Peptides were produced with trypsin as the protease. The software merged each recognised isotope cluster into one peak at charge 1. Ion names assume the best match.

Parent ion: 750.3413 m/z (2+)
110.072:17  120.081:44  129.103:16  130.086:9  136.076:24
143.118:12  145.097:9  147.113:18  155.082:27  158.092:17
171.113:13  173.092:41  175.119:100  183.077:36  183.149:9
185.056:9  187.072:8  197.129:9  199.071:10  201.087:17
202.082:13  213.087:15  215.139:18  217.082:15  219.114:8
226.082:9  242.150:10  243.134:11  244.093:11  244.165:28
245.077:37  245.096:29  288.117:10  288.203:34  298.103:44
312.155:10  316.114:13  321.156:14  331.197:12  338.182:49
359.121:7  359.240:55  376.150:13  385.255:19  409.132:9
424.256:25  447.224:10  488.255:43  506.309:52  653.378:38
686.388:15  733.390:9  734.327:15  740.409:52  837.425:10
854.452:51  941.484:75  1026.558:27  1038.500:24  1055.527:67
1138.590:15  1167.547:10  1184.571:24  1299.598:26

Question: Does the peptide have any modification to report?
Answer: No reportable modification.

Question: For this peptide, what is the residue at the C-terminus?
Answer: R (arginine).

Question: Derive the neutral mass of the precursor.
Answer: Neutral mass = 2 × (m/z − 1.00728) = 1498.668 Da.

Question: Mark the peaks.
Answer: [(175.119, "y1"), (288.203, "y2"), (359.240, "y3"), (506.309, "y4"), (653.378, "y5"), (740.409, "y6"), (854.452, "y7"), (941.484, "y8"), (1055.527, "y9"), (1184.571, "y10"), (1299.598, "y11"), (201.087, "b2"), (316.114, "b3"), (158.092, "y1-NH3"), (837.425, "y7-NH3"), (1038.500, "y9-NH3"), (1167.547, "y10-NH3"), (183.077, "b2-H2O"), (298.103, "b3-H2O"), (173.092, "a2"), (288.117, "a3"), (187.072, "internal AD"), (202.082, "internal NS"), (217.082, "internal DE-CO"), (219.114, "internal FA"), (226.082, "internal EN-H2O"), (244.093, "internal EN"), (245.077, "internal DE"), (359.121, "internal DEN"), (120.081, "Imm-F")]

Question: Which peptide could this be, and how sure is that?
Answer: EADENSNSFFALR
Probability correct: 0.99
Other candidates: none in contention

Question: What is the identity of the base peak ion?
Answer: The ion observed at m/z 175.119 is y1. It represents the last residue (R), charge 1+.